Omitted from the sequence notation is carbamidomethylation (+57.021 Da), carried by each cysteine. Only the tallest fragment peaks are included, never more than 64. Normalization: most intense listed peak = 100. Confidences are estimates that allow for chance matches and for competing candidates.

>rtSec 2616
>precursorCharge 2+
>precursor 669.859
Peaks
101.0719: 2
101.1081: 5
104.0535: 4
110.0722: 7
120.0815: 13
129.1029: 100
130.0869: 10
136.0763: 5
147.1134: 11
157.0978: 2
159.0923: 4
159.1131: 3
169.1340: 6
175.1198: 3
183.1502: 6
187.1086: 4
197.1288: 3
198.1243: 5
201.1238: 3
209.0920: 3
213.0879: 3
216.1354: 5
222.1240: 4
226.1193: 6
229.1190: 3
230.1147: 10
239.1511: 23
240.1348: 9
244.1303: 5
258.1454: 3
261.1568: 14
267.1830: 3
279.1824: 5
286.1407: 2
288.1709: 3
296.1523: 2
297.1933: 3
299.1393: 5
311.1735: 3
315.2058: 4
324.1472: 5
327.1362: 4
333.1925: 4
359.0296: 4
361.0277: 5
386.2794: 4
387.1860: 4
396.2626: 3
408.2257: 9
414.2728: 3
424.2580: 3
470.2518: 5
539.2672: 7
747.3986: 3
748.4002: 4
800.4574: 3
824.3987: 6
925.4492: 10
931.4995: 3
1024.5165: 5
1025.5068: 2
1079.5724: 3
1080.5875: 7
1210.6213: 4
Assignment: KSVVTGVEMFNK
Reliability: near certain, 99%
Modified residues: none
Elemental formula: C59H99N15O18S
Share of listed intensity explained: 60%
Neutral mass: 1337.703 Da
Identified fragments: 101.11 (a(1)); 104.05 (immonium M); 120.08 (immonium F); 129.10 (y(1)-H2O); 130.09 (y(1)-NH3); 147.11 (y(1)); 198.12 (b(2)-H2O); 216.14 (b(2)); 240.13 (int. VTG-H2O); 244.13 (y(2)-NH3); 258.15 (int. VTG); 261.16 (y(2)); 286.14 (int. GVE); 297.19 (b(3)-H2O); 315.21 (b(3)); 386.28 (a(4)); 387.19 (int. TGVE); 396.26 (b(4)-H2O); 408.23 (y(3)); 414.27 (b(4)); 539.27 (y(4)); 800.46 (b(8)); 824.40 (y(7)); 925.45 (y(8)); 931.50 (b(9)); 1024.52 (y(9)); 1210.62 (y(11))

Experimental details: Species in the dataset: Candidatus Kuenenia stuttgartensis and Candidatus Brocadia sapporoensis. The study characterises the surface-layer protein glycosylation of anammox bacteria, mainly Ca. Kuenenia stuttgartiensis, using a new untargeted glycoproteomics approach that bins glycan masses from high-resolution shotgun proteomics data. Enrichment culture biomass and a gel-isolated putative surface-layer protein of Ca. Brocadia sapporoensis were analysed. Protein cleavage by trypsin. Fragmentation: HCD; instrument: Q Exactive.